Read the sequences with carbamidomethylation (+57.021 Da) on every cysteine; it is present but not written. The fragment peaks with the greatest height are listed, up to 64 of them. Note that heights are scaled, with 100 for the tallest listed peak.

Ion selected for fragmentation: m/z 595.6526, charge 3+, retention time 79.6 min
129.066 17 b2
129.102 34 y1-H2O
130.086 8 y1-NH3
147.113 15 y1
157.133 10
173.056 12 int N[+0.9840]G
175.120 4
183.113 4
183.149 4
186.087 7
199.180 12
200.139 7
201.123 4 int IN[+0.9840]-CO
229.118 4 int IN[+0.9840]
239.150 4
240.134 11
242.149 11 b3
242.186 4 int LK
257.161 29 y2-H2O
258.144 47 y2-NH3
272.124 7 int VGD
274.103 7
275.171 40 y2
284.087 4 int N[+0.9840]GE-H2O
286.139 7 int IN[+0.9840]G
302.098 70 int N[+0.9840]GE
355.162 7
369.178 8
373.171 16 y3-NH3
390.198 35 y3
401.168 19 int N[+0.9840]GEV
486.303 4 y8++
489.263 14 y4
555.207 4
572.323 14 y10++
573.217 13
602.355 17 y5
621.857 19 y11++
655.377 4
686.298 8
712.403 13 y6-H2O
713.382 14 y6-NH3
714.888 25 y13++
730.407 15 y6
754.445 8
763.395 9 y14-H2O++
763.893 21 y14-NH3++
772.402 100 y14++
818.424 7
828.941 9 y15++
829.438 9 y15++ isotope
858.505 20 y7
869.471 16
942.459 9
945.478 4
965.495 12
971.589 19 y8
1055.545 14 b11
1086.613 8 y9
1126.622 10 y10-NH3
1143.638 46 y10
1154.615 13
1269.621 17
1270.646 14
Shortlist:
- GAIN[+0.9840]GEVGDLKQLVDQK | 99%
Mods: deamidation on N4 | Calculated mass: 1783.9316 Da | Mass error: +2.4 ppm | Bond coverage: 14 of 16 | Protein match: EMILIN-2 (EMILIN2, Q9BXX0) | Position in protein: 477-493 | Protein's organism: Homo sapiens

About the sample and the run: Sample species: Homo sapiens. The study asks which proteins human primary monocyte-derived macrophages secrete in extracellular vesicles during influenza A virus infection. Vesicles were isolated from macrophage culture supernatants and analysed by LC-MS/MS. Conditions of this sample: material: extracellular vesicles from monocyte-derived macrophages. Proteins were cut into peptides with trypsin. The technique used to fragment the peptides was HCD.